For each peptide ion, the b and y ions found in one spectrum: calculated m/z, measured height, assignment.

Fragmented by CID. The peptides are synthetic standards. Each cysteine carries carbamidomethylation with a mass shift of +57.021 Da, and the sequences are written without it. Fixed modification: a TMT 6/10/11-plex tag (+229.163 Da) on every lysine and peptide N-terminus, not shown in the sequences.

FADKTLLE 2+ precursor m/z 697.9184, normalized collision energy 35
377.239 : 8% <b1>
448.276 : 4% <b2>
460.784 : 10% <b4²⁺>
511.308 : 24% <b5²⁺>
563.303 : 53% <b3>
567.850 : 76% <b6²⁺>
624.392 : 100% <b7²⁺>
832.534 : 42% <y5>
947.561 : 6% <y6>
1018.598 : 12% <y7>

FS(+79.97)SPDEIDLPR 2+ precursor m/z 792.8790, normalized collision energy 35
272.172 : 12% <y2>
307.187 : 2% <y5²⁺>
377.239 : 42% <b1>
385.256 : 100% <y3>
429.222 : 2% <y7²⁺>
477.748 : 5% <y8²⁺>
500.283 : 12% <y4>
521.264 : 3% <y9²⁺>
544.237 : 23% <b2>
604.763 : 11% <y10²⁺>
613.367 : 28% <y5>
631.269 : 14% <b3>
728.322 : 44% <b4>
742.409 : 91% <y6>
843.349 : 27% <b5>
857.436 : 19% <y7>
954.489 : 42% <y8>
972.391 : 17% <b6>
1041.521 : 78% <y9>
1085.475 : 16% <b7>
1200.502 : 56% <b8>
1208.520 : 42% <y10>
1313.586 : 20% <b9>
1410.639 : 12% <b10>

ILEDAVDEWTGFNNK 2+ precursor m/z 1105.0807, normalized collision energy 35
343.254 : 6% <b1>
376.276 : 12% <y1>
456.338 : 8% <b2>
490.319 : 11% <y2>
585.381 : 18% <b3>
604.362 : 12% <y3>
700.408 : 78% <b4>
719.862 : 1% <y10²⁺>
751.430 : 7% <y4>
755.380 : 3% <y11²⁺>
771.445 : 35% <b5>
808.451 : 32% <y5>
870.513 : 42% <b6>
877.415 : 1% <y13²⁺>
909.499 : 37% <y6>
985.540 : 100% <b7>
1095.578 : 71% <y7>
1114.583 : 15% <b8>
1224.621 : 73% <y8>
1300.662 : 18% <b9>
1339.648 : 45% <y9>
1401.710 : 14% <b10>
1438.716 : 13% <y10>
1458.731 : 3% <b11>
1509.754 : 63% <y11>
1605.800 : 10% <b12>
1624.781 : 18% <y12>
1719.843 : 6% <b13>
1753.823 : 10% <y13>
1833.886 : 5% <b14>
1866.907 : 13% <y14>

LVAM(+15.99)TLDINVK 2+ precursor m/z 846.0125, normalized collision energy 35
343.254 : 50% <b1>
376.276 : 67% <y1>
442.323 : 50% <b2>
475.344 : 17% <y2>
513.360 : 33% <b3>
589.387 : 50% <y3>
702.471 : 100% <y4>
761.443 : 17% <b5>
817.498 : 100% <y5>
930.582 : 17% <y6>
989.554 : 50% <b7>
1031.630 : 17% <y7>
1102.638 : 17% <b8>
1249.702 : 33% <y9>
1315.749 : 17% <b10>
1348.771 : 33% <y10>

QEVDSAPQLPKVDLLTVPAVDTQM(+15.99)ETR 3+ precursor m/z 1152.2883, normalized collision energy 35
487.271 : 12% <b2>
586.340 : 12% <b3>
701.367 : 76% <b4>
781.351 : 41% <y6>
788.399 : 18% <b5>
826.475 : 18% <b11²⁺>
859.436 : 53% <b6>
876.009 : 29% <b12²⁺>
896.378 : 6% <y7>
933.522 : 100% <b13²⁺>
990.064 : 24% <b14²⁺>
1046.606 : 76% <b15²⁺>
1084.547 : 12% <b8>
1097.130 : 76% <b16²⁺>
1129.617 : 29% <y18²⁺>
1163.536 : 76% <y10>
1186.159 : 12% <y19²⁺>
1197.631 : 35% <b9>
1230.709 : 6% <b19²⁺>
1262.604 : 18% <y11>
1298.714 : 65% <y21²⁺>
1334.233 : 6% <y22²⁺>
1337.757 : 65% <b21²⁺>
1363.652 : 29% <y12>
1377.749 : 76% <y23²⁺>
1435.263 : 12% <y24²⁺>
1476.736 : 12% <y13>
1484.797 : 18% <y25²⁺>
1525.828 : 18% <b24²⁺>
1549.318 : 12% <y26²⁺>
1589.820 : 41% <y14>
1640.873 : 12% <b26²⁺>
1704.847 : 12% <y15>

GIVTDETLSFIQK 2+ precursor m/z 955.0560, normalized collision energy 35
287.192 : 7% <b1>
376.276 : 100% <y1>
400.276 : 26% <b2>
499.344 : 22% <b3>
504.334 : 30% <y2>
597.850 : 4% <y8²⁺>
600.392 : 11% <b4>
617.418 : 26% <y3>
705.888 : 7% <y10²⁺>
715.419 : 74% <b5>
755.422 : 7% <y11²⁺>
764.487 : 22% <y4>
811.964 : 7% <y12²⁺>
844.461 : 26% <b6>
851.519 : 52% <y5>
945.509 : 63% <b7>
964.603 : 15% <y6>
1058.593 : 30% <b8>
1065.651 : 30% <y7>
1145.625 : 19% <b9>
1194.693 : 59% <y8>
1292.694 : 11% <b10>
1309.720 : 19% <y9>
1405.778 : 22% <b11>
1410.768 : 30% <y10>
1509.836 : 15% <y11>
1533.836 : 30% <b12>
1622.920 : 4% <y12>

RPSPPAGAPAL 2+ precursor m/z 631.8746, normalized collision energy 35
203.139 : 2% <y2>
300.192 : 36% <y3>
371.229 : 2% <y4>
382.734 : 3% <b5²⁺>
386.271 : 15% <b1>
418.253 : 7% <b6²⁺>
446.764 : 21% <b7²⁺>
482.282 : 63% <b8²⁺>
530.809 : 32% <b9²⁺>
566.327 : 100% <b10²⁺>
570.356 : 5% <b3>
596.340 : 3% <y7>
693.393 : 25% <y8>
835.499 : 10% <b6>
877.478 : 9% <y10>
892.520 : 12% <b7>
963.557 : 96% <b8>
1131.647 : 1% <b10>

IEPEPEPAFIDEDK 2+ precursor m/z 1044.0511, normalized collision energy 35
343.254 : 20% <b1>
376.276 : 36% <y1>
472.297 : 76% <b2>
491.303 : 11% <y2>
533.785 : 3% <y7²⁺>
569.350 : 3% <b3>
582.311 : 15% <y8²⁺>
620.345 : 47% <y3>
646.832 : 7% <y9²⁺>
695.359 : 15% <y10²⁺>
698.392 : 69% <b4>
735.372 : 31% <y4>
759.880 : 4% <y11²⁺>
795.445 : 3% <b5>
808.406 : 15% <y12²⁺>
848.456 : 32% <y5>
872.928 : 8% <y13²⁺>
924.488 : 63% <b6>
995.525 : 39% <y6>
1021.540 : 91% <b7>
1066.562 : 3% <y7>
1092.578 : 10% <b8>
1163.615 : 82% <y8>
1239.646 : 18% <b9>
1292.657 : 5% <y9>
1352.730 : 12% <b10>
1389.710 : 100% <y10>
1467.757 : 55% <b11>
1518.753 : 2% <y11>
1596.799 : 15% <b12>
1615.805 : 96% <y12>
1711.826 : 53% <b13>
1744.848 : 11% <y13>